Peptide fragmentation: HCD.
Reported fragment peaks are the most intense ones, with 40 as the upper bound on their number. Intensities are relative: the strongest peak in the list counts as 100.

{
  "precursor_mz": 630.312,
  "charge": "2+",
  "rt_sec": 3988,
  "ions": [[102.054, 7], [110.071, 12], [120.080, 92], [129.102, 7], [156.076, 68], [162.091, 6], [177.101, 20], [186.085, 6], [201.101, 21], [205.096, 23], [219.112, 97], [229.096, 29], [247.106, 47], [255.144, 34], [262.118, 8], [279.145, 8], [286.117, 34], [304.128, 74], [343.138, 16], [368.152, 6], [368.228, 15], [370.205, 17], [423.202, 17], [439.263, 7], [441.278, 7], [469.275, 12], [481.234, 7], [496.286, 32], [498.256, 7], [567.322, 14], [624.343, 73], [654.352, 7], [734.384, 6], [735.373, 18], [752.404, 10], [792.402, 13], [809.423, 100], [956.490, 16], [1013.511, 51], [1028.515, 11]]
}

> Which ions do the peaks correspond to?
156.076 (y1 +H), 255.144 (y2 +V), 368.228 (y3 +L), 439.263 (y4 +A), 496.286 (y5 +G), 567.322 (y6 +A), 624.343 (y7 +G), 752.404 (y8 +Q), 809.423 (y9 +G), 956.490 (y10 +F), 1013.511 (y11 +G), 247.106 (b2 +[Acetyl]-GF), 304.128 (b3 +G), 735.373 (y8-NH3), 792.402 (y9-NH3), 229.096 (b2-H2O), 286.117 (b3-H2O), 219.112 (a2), 177.101 (internal-FG-CO), 186.085 (internal-GQ), 205.096 (internal-FG), 262.118 (internal-GFG), 110.071 (Imm-H), 120.080 (Imm-F)

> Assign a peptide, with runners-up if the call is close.
[Acetyl]-GFGFGQGAGALVH
Confidence in the match: very strong, 99%
Also possible: none found